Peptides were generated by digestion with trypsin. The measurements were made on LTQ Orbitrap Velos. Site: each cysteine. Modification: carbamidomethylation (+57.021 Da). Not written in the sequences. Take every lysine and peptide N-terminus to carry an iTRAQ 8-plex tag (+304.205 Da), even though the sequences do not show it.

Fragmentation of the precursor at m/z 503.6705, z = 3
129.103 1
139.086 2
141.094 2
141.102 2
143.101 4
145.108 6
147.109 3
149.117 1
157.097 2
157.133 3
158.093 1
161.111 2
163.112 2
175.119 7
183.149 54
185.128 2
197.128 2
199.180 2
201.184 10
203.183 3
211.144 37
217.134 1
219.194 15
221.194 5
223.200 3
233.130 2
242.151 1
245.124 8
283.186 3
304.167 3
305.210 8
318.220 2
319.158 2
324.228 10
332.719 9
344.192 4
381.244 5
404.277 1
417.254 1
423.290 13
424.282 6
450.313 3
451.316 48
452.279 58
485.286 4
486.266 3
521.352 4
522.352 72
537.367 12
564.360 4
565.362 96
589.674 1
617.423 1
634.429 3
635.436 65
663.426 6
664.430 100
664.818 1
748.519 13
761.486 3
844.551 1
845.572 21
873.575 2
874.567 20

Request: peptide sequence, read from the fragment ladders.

Neutral mass 1507.990 Da (precursor m/z 503.6705, 3+).

The y series goes from the C-terminus, and its starting value is water plus a proton (19.018):
y1 451.316: +432.298 = K(+304.21)
y2 522.352: +71.036 = A
y3 635.436: +113.084 = L/I
y4 748.519: +113.083 = L/I
y5 845.572: +97.053 = P
Spacing between the final y ion and MH+: 663.42 = residues not identified by this step

b ions in order from the N-terminus, measured from a proton (1.007):
b1 452.279: +451.272 = F with the terminal +304.21
b2 565.362: +113.083 = L/I
b3 664.430: +99.068 = V
b4 761.486: +97.056 = P
b5 874.567: +113.081 = L/I
From the last b ion to the whole peptide (MH+, less water): 616.42 = residues not identified by this step

The sequence assigned to this spectrum is FLVPILAK, and its computed mass is 1507.995 Da. These steps cannot tell L from I.

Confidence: 0.99
Labelled peaks: y1 +K 451.316, y2 +A 522.352, y3 +L 635.436, y3^2+ 318.220, y4 +I 748.519, y5 +P 845.572, y5^2+ 423.290, b1 +F 452.279, b2 +L 565.362, b3 +V 664.430, b4 +P 761.486, b5 +I 874.567, y3-18 617.423, a1 424.282, a2 537.367, int. LA-28 157.133, int. PI-28 183.149, int. LA 185.128, int. VP 197.128, int. PI 211.144, int. PIL 324.228, cleaved tag 305.210